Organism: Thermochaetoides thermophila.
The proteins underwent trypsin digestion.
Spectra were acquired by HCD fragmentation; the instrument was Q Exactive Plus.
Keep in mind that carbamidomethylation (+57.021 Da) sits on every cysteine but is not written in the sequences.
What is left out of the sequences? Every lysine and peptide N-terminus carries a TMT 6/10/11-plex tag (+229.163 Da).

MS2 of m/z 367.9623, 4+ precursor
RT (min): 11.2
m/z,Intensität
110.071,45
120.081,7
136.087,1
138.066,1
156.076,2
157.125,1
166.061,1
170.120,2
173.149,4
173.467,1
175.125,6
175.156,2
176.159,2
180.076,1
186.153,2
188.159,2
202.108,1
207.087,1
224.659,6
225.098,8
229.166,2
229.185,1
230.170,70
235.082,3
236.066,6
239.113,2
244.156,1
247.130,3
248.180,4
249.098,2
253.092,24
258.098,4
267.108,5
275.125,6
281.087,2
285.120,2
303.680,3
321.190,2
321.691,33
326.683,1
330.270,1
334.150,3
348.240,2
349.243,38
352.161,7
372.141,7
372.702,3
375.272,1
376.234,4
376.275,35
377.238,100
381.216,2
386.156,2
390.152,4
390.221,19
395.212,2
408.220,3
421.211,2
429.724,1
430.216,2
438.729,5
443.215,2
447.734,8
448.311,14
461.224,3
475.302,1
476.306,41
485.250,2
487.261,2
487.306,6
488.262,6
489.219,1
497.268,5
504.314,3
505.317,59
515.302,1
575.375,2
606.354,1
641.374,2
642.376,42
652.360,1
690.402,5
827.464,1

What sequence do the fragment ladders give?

Precursor m/z = 367.9623, charge = 4+, neutral mass = 1467.820 Da.

For the y series, read from the C-terminus and start from water plus a proton (19.018):
y1 376.275: +357.257 = K(+229.16)
y2 505.317: +129.042 = E
y3 642.376: +137.059 = H
MH+ exceeds the last y ion by 826.45, corresponding to a gap, not read here

From the N-terminus, the b series, with one proton (1.007) as its origin:
b1 377.238: +376.231 = F with the terminal +229.16
b2 476.306: +99.068 = V
b3 575.375: +99.069 = V
b4 690.402: +115.027 = D
b5 827.464: +137.062 = H
MH+ - H2O - last b ion: 623.35 = a gap, not read here

We match the spectrum to FVVDHHEK, calculated mass 1467.824 Da.

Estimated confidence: 99%
Peaks accounted for: imm. H = 110.071, imm. F = 120.081, internal-DH-CO = 225.098, intact tag = 230.170, internal-HE-CO = 239.113, y2-H2O++ = 244.156, internal-HH-CO = 247.130, internal-HE-H2O = 249.098, internal-DH = 253.092, internal-HE = 267.108, internal-HH = 275.125, y3++ = 321.691, a1 = 349.243, internal-VDH = 352.161, y1 = 376.275, b1 = 377.238, y4-H2O++ = 381.216, internal-DHH = 390.152, y4++ = 390.221, y5-H2O++ = 438.729, y5++ = 447.734, a2 = 448.311, b2 = 476.306, y2-H2O = 487.306, y6-H2O++ = 488.262, internal-VDHH = 489.219, y6++ = 497.268, y2 = 505.317, b3 = 575.375, y3 = 642.376, b4 = 690.402, b5 = 827.464